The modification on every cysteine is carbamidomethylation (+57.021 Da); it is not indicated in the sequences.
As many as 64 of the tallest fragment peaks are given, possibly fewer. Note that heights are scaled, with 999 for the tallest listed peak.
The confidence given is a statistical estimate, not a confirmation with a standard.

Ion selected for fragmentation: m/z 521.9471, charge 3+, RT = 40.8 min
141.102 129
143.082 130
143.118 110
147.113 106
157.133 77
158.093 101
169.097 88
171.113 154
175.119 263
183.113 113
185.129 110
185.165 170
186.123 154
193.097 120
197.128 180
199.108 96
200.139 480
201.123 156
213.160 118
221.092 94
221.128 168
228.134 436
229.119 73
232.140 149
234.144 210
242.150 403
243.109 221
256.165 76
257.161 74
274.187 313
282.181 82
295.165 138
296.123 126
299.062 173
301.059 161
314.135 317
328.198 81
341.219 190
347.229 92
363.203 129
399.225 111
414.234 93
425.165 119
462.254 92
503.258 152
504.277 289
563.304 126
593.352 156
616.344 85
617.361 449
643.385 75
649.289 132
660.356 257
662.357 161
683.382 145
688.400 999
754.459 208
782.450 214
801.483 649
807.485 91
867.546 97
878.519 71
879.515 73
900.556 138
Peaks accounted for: 147.113 = y1, 221.128 = a2, 234.144 = y2, 347.229 = y3, 462.254 = y4, 563.304 = y5, 660.356 = y6, 662.357 = b6
Best match: TFKDLGIEPTDISK (90%)
Modified residues: none; Monoisotopic mass: 1562.8192 Da; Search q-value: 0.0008; Source protein: NADH-ubiquinone oxidoreductase 40 kDa subunit, mitochondrial (MMYC01_203994, A0A175W471); Location: 325-338; Organism: Madurella mycetomatis; Precursor neutral mass: 1562.819 Da; Order not shown by the fragments: T1-G6, I7-E8

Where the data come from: The sample derives from Madurella mycetomatis. The sample: strain: MM55; material: mycelia; treatment: iron limitation; time: 7 days; medium: iron-deplete yeast nitrogen base with glucose and glutamine, pH 6.5; extract: SDS lysate, FASP tryptic digest. Enzyme used for proteolysis: trypsin. MS instrument: Q Exactive | fragmentation: HCD.